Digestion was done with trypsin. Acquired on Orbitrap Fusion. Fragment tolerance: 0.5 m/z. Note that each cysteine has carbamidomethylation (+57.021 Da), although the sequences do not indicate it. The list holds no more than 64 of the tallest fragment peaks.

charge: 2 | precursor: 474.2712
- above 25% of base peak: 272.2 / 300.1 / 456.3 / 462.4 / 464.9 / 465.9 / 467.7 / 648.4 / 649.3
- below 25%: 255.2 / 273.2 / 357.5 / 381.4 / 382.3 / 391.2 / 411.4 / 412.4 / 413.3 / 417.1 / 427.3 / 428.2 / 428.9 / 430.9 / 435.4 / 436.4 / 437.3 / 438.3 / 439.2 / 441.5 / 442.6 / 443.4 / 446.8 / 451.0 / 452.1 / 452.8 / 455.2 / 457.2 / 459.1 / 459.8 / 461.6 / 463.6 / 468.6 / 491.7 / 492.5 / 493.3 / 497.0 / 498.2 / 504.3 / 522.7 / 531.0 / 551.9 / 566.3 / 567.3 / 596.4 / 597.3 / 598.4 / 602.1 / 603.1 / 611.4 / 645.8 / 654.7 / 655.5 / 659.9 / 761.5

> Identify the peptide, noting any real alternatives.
{"WLGPISFK": 0.90}

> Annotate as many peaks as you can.
y6: 648.4
precursor-H2O 2+: 464.9
b2: 300.1
y6 M+1: 649.3
a2: 272.2
y7: 761.5